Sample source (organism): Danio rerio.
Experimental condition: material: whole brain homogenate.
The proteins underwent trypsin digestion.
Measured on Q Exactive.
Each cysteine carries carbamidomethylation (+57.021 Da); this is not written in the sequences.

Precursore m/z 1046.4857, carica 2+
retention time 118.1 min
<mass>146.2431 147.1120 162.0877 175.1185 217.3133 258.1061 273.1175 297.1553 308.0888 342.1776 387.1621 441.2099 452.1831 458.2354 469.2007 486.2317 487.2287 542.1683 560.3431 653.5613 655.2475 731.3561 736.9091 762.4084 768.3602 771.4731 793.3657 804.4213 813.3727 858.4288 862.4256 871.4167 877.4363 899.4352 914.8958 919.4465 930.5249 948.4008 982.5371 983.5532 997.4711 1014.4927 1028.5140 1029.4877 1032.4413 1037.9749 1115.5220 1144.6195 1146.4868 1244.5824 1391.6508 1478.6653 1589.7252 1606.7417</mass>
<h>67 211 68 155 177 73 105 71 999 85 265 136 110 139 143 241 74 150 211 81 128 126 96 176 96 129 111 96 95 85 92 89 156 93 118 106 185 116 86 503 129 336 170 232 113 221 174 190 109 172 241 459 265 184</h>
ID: SGQNVQSFETHDSDINSVK
Estimated confidence: 0.99
Theoretical neutral mass: 2090.9505 Da; Precursor mass error: +3.0 ppm; Backbone bonds with an ion: 12 of 18; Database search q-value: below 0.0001; Source protein: Guanine nucleotide-binding protein subunit beta-5b (gnb5b, Q6PBY0); Position in protein: 270-288; Taxon: Danio rerio; Observed mass: 2090.957 Da
Marked peaks: [(147.11, "y1"), (273.12, "b3"), (342.18, "int. QNV"), (387.16, "b4"), (458.24, "a5"), (469.20, "b5-NH3"), (486.23, "b5"), (560.34, "y5"), (762.41, "y7"), (877.44, "y8"), (914.90, "b17-H2O^2"), (997.47, "y9-NH3"), (1014.49, "y9"), (1037.97, "precursor-NH3^2"), (1115.52, "y10"), (1244.58, "y11"), (1391.65, "y12"), (1478.67, "y13"), (1589.73, "y14-NH3"), (1606.74, "y14")]